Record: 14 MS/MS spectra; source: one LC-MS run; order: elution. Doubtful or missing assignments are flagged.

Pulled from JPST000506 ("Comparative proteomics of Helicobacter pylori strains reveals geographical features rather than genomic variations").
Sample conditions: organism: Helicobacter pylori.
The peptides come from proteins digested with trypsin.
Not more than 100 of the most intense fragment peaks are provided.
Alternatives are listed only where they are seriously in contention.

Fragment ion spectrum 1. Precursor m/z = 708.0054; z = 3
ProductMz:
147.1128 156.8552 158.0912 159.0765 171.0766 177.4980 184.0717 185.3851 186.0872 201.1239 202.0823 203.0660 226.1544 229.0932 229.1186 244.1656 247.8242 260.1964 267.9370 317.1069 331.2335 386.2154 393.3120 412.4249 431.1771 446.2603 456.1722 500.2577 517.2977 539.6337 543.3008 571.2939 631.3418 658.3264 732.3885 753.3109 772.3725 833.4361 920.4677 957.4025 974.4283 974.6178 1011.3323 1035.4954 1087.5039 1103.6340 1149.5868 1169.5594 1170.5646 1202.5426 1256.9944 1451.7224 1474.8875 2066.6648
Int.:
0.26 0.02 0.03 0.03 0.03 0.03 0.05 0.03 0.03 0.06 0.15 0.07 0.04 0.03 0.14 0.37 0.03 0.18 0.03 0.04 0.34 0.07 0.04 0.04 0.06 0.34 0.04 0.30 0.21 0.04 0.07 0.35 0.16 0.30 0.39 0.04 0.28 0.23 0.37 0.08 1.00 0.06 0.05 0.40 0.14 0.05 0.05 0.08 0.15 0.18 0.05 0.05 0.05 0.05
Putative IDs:
1) RTQNASNSDLDSTTNAN(+0.98)ALK | 99%
Modifications: deamidation on N17
Annotated peaks:
| m/z | ion |
|---|---|
| 147.1128 | y1 |
| 260.1964 | y2 |
| 331.2335 | y3 |
| 446.2603 | y4 |
| 517.2977 | y5 |
| 631.3418 | y6 |
| 732.3885 | y7 |
| 833.4361 | y8 |
| 920.4677 | y9 |
| 1035.4954 | y10 |
| 386.2154 | b3 |
| 500.2577 | b4 |
| 571.2939 | b5 |
| 658.3264 | b6 |
| 772.3725 | b7 |
| 974.4283 | b9 |
| 1087.5039 | b10 |
| 1202.5426 | b11 |
| 957.4025 | b9-NH3 |
| 543.3008 | a5 |
| 158.0912 | int(NA-CO) |
| 159.0765 | int(AS) |
| 184.0717 | int(SN-H2O) |
| 186.0872 | int(NA) |
| 201.1239 | int(DL-CO) |
| 202.0823 | int(SN) |
| 203.0660 | int(SD) |
| 229.1186 | int(DL) |
| 317.1069 | int(NSD) |
| 431.1771 | int(SDLD) |

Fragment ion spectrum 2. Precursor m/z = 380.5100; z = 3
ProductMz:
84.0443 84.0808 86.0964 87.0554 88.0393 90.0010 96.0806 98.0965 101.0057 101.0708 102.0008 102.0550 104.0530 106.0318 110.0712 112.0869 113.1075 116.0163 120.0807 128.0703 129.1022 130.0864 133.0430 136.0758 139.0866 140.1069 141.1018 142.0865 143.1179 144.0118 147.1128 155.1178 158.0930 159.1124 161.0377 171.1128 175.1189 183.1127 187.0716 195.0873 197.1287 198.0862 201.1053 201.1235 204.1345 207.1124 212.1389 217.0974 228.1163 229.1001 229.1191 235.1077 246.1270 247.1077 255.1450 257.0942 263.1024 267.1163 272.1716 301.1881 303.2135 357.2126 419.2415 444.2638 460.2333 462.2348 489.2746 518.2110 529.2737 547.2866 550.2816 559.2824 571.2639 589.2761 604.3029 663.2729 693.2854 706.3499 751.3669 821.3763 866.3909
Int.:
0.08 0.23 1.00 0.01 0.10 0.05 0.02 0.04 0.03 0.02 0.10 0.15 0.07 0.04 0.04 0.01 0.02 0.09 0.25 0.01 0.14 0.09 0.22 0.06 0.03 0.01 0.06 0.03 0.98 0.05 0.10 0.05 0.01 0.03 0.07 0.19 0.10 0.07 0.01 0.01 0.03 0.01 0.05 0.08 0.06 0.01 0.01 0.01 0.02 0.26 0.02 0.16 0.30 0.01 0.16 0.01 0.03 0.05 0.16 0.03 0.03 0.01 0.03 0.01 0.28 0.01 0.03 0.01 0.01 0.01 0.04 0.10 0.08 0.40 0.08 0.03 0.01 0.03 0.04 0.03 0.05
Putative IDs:
1) C(+57.02)LDFDRE(+57.02)K | 70%
Annotated peaks:
| m/z | ion |
|---|---|
| 147.1128 | y1 |
| 489.2746 | y3 |
| 604.3029 | y4 |
| 751.3669 | y5 |
| 866.3909 | y6 |
| 129.1022 | y1-H2O |
| 130.0864 | y1-NH3 |
| 518.2110 | b4-H2O |
| 133.0430 | a1 |
| 246.1270 | a2 |
| 84.0808 | Imm-K-NH3 |
| 86.0964 | Imm-L/I |
| 88.0393 | Imm-D |
| 112.0869 | Imm-R-NH3 |
| 120.0807 | Imm-F |

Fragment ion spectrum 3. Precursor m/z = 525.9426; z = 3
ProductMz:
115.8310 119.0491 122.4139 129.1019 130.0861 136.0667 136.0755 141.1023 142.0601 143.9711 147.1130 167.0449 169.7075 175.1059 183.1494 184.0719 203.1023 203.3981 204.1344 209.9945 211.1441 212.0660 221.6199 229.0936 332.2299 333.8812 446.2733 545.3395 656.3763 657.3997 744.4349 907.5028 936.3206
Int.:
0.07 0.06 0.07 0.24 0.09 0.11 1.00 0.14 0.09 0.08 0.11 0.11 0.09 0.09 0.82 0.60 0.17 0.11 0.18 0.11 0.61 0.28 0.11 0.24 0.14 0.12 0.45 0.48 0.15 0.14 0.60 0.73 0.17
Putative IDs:
1) NNTEPIYAQVNK(+57.02)K | 75%
Annotated peaks:
| m/z | ion |
|---|---|
| 147.1130 | y1 |
| 332.2299 | y2 |
| 446.2733 | y3 |
| 545.3395 | y4 |
| 744.4349 | y6 |
| 907.5028 | y7 |
| 229.0936 | b2 |
| 129.1019 | y1-H2O |
| 130.0861 | y1-NH3 |
| 656.3763 | y5-NH3 |
| 212.0660 | b2-NH3 |
| 183.1494 | int(PI-CO) |
| 211.1441 | int(PI) |
| 136.0755 | Imm-Y |

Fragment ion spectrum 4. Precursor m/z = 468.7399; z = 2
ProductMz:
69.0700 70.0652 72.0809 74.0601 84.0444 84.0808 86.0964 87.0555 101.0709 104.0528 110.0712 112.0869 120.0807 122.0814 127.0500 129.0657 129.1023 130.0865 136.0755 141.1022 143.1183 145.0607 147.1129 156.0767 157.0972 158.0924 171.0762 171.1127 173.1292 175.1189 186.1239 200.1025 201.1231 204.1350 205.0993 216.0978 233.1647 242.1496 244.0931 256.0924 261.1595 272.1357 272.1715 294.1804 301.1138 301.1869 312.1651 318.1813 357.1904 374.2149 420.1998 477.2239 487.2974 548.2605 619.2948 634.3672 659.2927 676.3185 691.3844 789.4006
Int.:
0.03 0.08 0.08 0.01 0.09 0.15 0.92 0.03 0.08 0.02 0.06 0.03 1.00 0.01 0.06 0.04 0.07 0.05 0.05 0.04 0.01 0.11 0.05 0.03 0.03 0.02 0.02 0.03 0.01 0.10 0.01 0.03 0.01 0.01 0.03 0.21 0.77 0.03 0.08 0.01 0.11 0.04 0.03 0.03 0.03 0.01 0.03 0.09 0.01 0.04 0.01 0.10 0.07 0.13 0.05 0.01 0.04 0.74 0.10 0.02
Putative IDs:
1) FIGAAGMNR | 99%
Modifications: none
Termini: one end was not made by the enzyme
Annotated peaks:
| m/z | ion |
|---|---|
| 175.1189 | y1 |
| 420.1998 | y3 |
| 477.2239 | y4 |
| 548.2605 | y5 |
| 619.2948 | y6 |
| 676.3185 | y7 |
| 789.4006 | y8 |
| 261.1595 | b2 |
| 318.1813 | b3 |
| 158.0924 | y1-NH3 |
| 272.1357 | y2-NH3 |
| 659.2927 | y7-NH3 |
| 233.1647 | a2 |
| 101.0709 | int(GA-CO) |
| 129.0657 | int(GA) |
| 143.1183 | int(IG-CO) |
| 171.1127 | int(IG) |
| 200.1025 | int(GAA) |
| 242.1496 | int(IGA) |
| 86.0964 | Imm-L/I |
| 87.0555 | Imm-N |
| 104.0528 | Imm-M |
| 112.0869 | Imm-R-NH3 |
| 120.0807 | Imm-F |

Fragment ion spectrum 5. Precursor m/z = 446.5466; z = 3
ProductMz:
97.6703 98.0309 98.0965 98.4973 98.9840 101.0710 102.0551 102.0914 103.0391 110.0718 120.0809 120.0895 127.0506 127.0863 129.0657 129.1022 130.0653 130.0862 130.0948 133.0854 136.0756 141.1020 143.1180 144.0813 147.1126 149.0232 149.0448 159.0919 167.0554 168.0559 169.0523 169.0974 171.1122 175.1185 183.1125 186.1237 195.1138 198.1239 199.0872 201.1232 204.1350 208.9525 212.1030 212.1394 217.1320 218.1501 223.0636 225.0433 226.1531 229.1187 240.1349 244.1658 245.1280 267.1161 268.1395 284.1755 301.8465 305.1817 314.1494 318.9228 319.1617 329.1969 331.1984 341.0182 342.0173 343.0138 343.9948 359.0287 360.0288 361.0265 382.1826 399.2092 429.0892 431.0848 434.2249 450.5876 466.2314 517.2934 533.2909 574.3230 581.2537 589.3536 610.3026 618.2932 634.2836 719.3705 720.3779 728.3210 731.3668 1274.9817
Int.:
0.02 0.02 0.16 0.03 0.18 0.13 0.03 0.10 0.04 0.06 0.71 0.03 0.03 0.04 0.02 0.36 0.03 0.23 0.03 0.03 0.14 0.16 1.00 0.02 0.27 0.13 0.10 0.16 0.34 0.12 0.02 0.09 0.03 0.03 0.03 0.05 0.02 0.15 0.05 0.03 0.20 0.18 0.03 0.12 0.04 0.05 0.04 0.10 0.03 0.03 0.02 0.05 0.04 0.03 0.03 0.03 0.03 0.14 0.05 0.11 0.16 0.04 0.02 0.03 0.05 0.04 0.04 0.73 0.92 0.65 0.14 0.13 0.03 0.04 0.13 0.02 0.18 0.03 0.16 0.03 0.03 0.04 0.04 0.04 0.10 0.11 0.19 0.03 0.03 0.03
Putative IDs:
1) QRNPNFDFD(+57.02)K | 75%
Annotated peaks:
| m/z | ion |
|---|---|
| 147.1126 | y1 |
| 319.1617 | y2 |
| 466.2314 | y3 |
| 581.2537 | y4 |
| 728.3210 | y5 |
| 399.2092 | b3 |
| 610.3026 | b5 |
| 129.1022 | y1-H2O |
| 130.0862 | y1-NH3 |
| 268.1395 | b2-NH3 |
| 382.1826 | b3-NH3 |
| 101.0710 | a1 |
| 120.0809 | Imm-F |

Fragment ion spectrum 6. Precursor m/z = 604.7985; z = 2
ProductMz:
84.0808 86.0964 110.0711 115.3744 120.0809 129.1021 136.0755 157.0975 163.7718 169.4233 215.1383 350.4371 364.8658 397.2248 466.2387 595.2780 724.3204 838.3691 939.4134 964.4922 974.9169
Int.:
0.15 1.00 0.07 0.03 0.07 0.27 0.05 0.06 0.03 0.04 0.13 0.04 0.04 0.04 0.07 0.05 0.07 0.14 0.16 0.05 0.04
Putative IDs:
1) GVITNEE(+57.02)AYR | 25%
Annotated peaks:
| m/z | ion |
|---|---|
| 595.2780 | y4 |
| 724.3204 | y5 |
| 838.3691 | y6 |
| 939.4134 | y7 |
| 157.0975 | b2 |
| 129.1021 | a2 |
| 215.1383 | int(IT) |
| 86.0964 | Imm-L/I |
| 136.0755 | Imm-Y |

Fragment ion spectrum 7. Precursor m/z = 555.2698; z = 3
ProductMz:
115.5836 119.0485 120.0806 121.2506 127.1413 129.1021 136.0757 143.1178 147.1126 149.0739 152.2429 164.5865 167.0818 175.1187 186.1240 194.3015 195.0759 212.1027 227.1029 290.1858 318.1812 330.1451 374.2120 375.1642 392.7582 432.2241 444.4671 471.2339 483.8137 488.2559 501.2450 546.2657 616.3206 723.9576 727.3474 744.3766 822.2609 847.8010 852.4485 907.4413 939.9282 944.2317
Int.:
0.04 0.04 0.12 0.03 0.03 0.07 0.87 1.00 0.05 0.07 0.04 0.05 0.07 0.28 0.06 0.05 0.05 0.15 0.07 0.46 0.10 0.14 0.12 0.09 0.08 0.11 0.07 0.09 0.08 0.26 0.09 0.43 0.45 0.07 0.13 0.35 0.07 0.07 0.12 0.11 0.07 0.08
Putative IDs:
1) (+57.02)-LFNNPNYQQNAQR | 75%
Annotated peaks:
| m/z | ion |
|---|---|
| 175.1187 | y1 |
| 374.2120 | y3 |
| 488.2559 | y4 |
| 616.3206 | y5 |
| 744.3766 | y6 |
| 907.4413 | y7 |
| 318.1812 | b2 |
| 432.2241 | b3 |
| 546.2657 | b4 |
| 471.2339 | y4-NH3 |
| 727.3474 | y6-NH3 |
| 143.1178 | a1 |
| 290.1858 | a2 |
| 212.1027 | int(NP) |
| 375.1642 | int(PNY) |
| 120.0806 | Imm-F |
| 136.0757 | Imm-Y |

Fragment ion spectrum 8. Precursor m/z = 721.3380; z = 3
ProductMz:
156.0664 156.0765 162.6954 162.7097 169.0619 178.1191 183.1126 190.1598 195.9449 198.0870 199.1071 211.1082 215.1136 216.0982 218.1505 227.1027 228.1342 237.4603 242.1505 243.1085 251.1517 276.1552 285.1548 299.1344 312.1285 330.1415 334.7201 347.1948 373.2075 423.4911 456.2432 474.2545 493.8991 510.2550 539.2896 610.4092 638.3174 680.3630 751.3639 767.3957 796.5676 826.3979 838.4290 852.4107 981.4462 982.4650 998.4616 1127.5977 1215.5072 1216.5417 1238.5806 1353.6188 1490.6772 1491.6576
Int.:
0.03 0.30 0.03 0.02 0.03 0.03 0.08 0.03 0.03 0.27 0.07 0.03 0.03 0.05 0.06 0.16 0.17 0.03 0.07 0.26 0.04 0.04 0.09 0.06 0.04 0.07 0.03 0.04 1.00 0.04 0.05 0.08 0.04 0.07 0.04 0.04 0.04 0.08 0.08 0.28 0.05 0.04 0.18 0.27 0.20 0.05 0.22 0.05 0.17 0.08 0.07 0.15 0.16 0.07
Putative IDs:
1) (+57.02)-ANSQTIHDGSIETNYTPEK | 70%
Annotated peaks:
| m/z | ion |
|---|---|
| 276.1552 | y2 |
| 373.2075 | y3 |
| 474.2545 | y4 |
| 751.3639 | y6 |
| 852.4107 | y7 |
| 1238.5806 | y11 |
| 1353.6188 | y12 |
| 1490.6772 | y13 |
| 243.1085 | b2 |
| 330.1415 | b3 |
| 981.4462 | b9 |
| 456.2432 | y4-H2O |
| 312.1285 | b3-H2O |
| 215.1136 | a2 |
| 198.0870 | int(SQ-H2O) |
| 199.1071 | int(TP) |
| 216.0982 | int(SQ) |
| 227.1027 | int(PE) |
| 251.1517 | int(IH) |

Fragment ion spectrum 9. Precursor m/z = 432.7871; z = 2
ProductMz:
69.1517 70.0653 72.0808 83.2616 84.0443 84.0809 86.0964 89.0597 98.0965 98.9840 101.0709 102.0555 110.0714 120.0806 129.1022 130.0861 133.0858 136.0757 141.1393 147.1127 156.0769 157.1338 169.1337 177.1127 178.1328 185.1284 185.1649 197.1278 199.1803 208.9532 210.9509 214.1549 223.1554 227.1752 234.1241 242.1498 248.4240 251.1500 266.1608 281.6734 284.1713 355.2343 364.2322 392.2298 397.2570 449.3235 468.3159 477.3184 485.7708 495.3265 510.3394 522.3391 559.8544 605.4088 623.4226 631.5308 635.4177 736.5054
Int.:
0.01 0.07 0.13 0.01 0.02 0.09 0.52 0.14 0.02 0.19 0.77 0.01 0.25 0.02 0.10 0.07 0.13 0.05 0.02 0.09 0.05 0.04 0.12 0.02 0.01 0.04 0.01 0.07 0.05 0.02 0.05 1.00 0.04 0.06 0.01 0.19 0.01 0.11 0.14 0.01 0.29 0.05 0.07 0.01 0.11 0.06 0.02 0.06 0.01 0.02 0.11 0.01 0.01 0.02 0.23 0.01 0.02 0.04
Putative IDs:
1) (+57.02)-ALILLHK | 70%
2) (+57.02)-ALLIIHK | 15%
Annotated peaks under the best match:
| m/z | ion |
|---|---|
| 147.1127 | y1 |
| 284.1713 | y2 |
| 397.2570 | y3 |
| 510.3394 | y4 |
| 623.4226 | y5 |
| 736.5054 | y6 |
| 242.1498 | b2 |
| 355.2343 | b3 |
| 468.3159 | b4 |
| 129.1022 | y1-H2O |
| 130.0861 | y1-NH3 |
| 266.1608 | y2-H2O |
| 101.0709 | a1 |
| 214.1549 | a2 |
| 199.1803 | int(LI-CO) |
| 223.1554 | int(LH-CO) |
| 227.1752 | int(LI) |
| 251.1500 | int(LH) |
| 364.2322 | int(LLH) |
| 477.3184 | int(ILLH) |
| 84.0809 | Imm-K-NH3 |
| 86.0964 | Imm-L/I |
| 110.0714 | Imm-H |

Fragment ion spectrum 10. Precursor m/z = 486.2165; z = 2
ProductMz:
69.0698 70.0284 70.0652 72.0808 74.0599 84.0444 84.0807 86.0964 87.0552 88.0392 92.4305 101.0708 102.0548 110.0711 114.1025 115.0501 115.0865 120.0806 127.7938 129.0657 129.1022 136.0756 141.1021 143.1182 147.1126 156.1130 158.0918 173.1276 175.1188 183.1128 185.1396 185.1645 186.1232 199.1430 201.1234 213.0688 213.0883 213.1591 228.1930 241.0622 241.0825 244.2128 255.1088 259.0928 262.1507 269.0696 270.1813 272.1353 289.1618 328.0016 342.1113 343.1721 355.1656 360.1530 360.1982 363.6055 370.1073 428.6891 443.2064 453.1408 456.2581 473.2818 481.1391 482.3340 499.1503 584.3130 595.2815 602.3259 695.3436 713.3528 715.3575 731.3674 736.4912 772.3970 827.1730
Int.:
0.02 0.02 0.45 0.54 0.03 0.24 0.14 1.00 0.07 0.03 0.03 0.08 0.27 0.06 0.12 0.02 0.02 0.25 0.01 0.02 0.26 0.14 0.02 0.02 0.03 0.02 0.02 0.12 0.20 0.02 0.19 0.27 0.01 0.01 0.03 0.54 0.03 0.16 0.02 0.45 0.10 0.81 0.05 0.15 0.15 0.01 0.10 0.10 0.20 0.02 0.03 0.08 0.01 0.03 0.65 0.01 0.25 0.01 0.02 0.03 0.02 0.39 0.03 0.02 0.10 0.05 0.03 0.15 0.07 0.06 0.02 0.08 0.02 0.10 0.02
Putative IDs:
1) C(+39.99)PEELANR | 75%
Annotated peaks:
| m/z | ion |
|---|---|
| 175.1188 | y1 |
| 289.1618 | y2 |
| 360.1982 | y3 |
| 473.2818 | y4 |
| 602.3259 | y5 |
| 731.3674 | y6 |
| 241.0622 | b2 |
| 370.1073 | b3 |
| 499.1503 | b4 |
| 158.0918 | y1-NH3 |
| 272.1353 | y2-NH3 |
| 343.1721 | y3-NH3 |
| 456.2581 | y4-NH3 |
| 584.3130 | y5-H2O |
| 713.3528 | y6-H2O |
| 481.1391 | b4-H2O |
| 213.0688 | a2 |
| 342.1113 | a3 |
| 241.0825 | int(EE-H2O) |
| 259.0928 | int(EE) |
| 70.0652 | Imm-P |
| 84.0444 | Imm-E-H2O |
| 86.0964 | Imm-L/I |
| 87.0552 | Imm-N |
| 102.0548 | Imm-E |

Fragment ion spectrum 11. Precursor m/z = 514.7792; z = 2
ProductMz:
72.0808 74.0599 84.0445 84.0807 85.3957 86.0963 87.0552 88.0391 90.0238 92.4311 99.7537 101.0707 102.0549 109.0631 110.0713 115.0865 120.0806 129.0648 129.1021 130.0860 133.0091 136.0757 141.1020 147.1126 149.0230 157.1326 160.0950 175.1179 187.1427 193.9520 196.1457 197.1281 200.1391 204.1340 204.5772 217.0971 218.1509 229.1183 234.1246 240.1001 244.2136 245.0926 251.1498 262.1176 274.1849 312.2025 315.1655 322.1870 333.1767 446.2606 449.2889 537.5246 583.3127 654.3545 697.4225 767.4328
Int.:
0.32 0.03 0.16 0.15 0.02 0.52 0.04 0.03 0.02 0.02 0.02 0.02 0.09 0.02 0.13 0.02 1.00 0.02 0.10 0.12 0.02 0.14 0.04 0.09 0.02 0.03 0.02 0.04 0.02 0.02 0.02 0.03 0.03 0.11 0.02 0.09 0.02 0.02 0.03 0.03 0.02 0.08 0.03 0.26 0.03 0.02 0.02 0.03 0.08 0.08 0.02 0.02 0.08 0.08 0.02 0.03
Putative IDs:
1) FNLAHIE(+57.02)K | 75%
Annotated peaks:
| m/z | ion |
|---|---|
| 147.1126 | y1 |
| 333.1767 | y2 |
| 446.2606 | y3 |
| 583.3127 | y4 |
| 654.3545 | y5 |
| 767.4328 | y6 |
| 262.1176 | b2 |
| 129.1021 | y1-H2O |
| 130.0860 | y1-NH3 |
| 315.1655 | y2-H2O |
| 245.0926 | b2-NH3 |
| 234.1246 | a2 |
| 251.1498 | int(HI) |
| 322.1870 | int(LAH) |
| 84.0807 | Imm-K-NH3 |
| 86.0963 | Imm-L/I |
| 87.0552 | Imm-N |
| 110.0713 | Imm-H |
| 120.0806 | Imm-F |

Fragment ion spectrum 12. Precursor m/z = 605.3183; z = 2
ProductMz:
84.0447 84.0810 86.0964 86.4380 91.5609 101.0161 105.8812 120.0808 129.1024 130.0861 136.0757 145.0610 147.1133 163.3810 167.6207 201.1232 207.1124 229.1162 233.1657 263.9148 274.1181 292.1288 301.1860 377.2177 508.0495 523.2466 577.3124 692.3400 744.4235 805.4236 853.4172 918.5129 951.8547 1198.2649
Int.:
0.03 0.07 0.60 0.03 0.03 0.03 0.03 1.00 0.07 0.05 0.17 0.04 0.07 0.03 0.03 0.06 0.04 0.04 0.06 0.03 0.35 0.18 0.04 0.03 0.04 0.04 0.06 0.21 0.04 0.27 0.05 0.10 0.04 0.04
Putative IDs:
1) GSFLIDK(+57.02)NMK | 45%
2) GSFLIDKNM(+57.02)K | 25%
Annotated peaks under the best match:
| m/z | ion |
|---|---|
| 147.1133 | y1 |
| 577.3124 | y4 |
| 692.3400 | y5 |
| 805.4236 | y6 |
| 918.5129 | y7 |
| 145.0610 | b2 |
| 292.1288 | b3 |
| 129.1024 | y1-H2O |
| 130.0861 | y1-NH3 |
| 274.1181 | b3-H2O |
| 201.1232 | int(ID-CO) |
| 229.1162 | int(ID) |
| 84.0810 | Imm-K-NH3 |
| 86.0964 | Imm-L/I |
| 120.0808 | Imm-F |

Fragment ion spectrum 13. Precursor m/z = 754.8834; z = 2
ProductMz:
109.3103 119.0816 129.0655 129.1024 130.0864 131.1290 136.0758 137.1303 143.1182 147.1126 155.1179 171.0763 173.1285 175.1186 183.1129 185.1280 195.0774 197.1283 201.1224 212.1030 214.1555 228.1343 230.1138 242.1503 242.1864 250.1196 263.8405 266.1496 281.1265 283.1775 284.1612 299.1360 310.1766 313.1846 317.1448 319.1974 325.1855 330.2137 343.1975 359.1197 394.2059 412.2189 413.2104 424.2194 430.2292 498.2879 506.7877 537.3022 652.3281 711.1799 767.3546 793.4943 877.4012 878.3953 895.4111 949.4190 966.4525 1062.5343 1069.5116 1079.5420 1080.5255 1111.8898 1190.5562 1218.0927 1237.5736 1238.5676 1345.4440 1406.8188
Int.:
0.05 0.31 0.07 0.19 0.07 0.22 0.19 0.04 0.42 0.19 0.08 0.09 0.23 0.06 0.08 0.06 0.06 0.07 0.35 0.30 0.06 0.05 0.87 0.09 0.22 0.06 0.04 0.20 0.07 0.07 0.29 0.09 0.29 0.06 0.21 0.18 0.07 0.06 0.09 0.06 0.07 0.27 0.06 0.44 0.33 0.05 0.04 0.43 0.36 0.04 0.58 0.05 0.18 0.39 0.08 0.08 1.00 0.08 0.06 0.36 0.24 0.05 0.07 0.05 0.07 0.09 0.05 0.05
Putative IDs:
1) LSTQIAQN(+0.98)DINYK | 99%
Modifications: deamidation on N8
Annotated peaks:
| m/z | ion |
|---|---|
| 147.1126 | y1 |
| 310.1766 | y2 |
| 424.2194 | y3 |
| 537.3022 | y4 |
| 652.3281 | y5 |
| 767.3546 | y6 |
| 895.4111 | y7 |
| 966.4525 | y8 |
| 1079.5420 | y9 |
| 201.1224 | b2 |
| 430.2292 | b4 |
| 129.1024 | y1-H2O |
| 130.0864 | y1-NH3 |
| 877.4012 | y7-H2O |
| 878.3953 | y7-NH3 |
| 949.4190 | y8-NH3 |
| 1190.5562 | y10-NH3 |
| 183.1129 | b2-H2O |
| 284.1612 | b3-H2O |
| 412.2189 | b4-H2O |
| 173.1285 | a2 |
| 185.1280 | int(IA) |
| 212.1030 | int(TQ-H2O) |
| 214.1555 | int(QI-CO) |
| 228.1343 | int(IN) |
| 230.1138 | int(TQ) |
| 242.1503 | int(QI) |
| 299.1360 | int(STQ-H2O) |
| 313.1846 | int(QIA) |
| 317.1448 | int(STQ) |
| 325.1855 | int(TQI-H2O) |
| 343.1975 | int(TQI) |
| 359.1197 | int(QN(+0.98)D) |
| 136.0758 | Imm-Y |

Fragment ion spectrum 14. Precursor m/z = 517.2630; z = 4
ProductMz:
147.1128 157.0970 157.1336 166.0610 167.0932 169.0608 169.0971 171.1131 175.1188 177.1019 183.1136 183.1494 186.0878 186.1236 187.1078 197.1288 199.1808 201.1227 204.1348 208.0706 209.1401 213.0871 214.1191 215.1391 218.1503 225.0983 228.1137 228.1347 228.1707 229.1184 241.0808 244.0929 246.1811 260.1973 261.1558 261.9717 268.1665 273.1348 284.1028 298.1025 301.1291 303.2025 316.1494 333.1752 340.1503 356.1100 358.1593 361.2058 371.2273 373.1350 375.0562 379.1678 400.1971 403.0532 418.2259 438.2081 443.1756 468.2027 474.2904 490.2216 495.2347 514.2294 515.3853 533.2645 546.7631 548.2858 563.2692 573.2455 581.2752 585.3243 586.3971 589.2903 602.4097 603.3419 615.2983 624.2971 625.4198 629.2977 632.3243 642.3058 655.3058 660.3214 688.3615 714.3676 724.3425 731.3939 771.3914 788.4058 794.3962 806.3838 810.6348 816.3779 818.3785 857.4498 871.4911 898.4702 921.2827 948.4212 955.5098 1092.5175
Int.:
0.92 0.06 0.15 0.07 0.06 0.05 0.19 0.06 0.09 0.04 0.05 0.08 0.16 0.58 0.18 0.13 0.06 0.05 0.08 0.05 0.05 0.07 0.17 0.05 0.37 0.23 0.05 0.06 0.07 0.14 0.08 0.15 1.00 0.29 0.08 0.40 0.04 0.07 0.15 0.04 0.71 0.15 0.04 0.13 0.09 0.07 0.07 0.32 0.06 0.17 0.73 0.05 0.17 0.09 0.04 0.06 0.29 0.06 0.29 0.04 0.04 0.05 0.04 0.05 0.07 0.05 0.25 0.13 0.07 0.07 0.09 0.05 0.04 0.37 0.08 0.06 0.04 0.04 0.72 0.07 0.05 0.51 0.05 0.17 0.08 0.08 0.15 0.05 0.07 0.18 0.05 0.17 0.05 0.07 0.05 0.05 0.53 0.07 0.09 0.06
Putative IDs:
1) NVSHPSH(+57.02)YLSVGQEIDVK | 55%
2) NVSH(+57.02)PSHYLSVGQEIDVK | 5%
Annotated peaks under the best match:
| m/z | ion |
|---|---|
| 147.1128 | y1 |
| 246.1811 | y2 |
| 361.2058 | y3 |
| 474.2904 | y4 |
| 603.3419 | y5 |
| 731.3939 | y6 |
| 788.4058 | y7 |
| 589.2903 | y15+++ |
| 214.1191 | b2 |
| 438.2081 | b4 |
| 816.3779 | b7 |
| 490.2216 | b8++ |
| 1092.5175 | b9 |
| 546.7631 | b9++ |
| 228.1707 | y2-H2O |
| 585.3243 | y5-H2O |
| 714.3676 | y6-NH3 |
| 771.3914 | y7-NH3 |
| 581.2752 | b10-H2O++ |
| 186.1236 | a2 |
| 340.1503 | int(EID-H2O) |
| 358.1593 | int(EID) |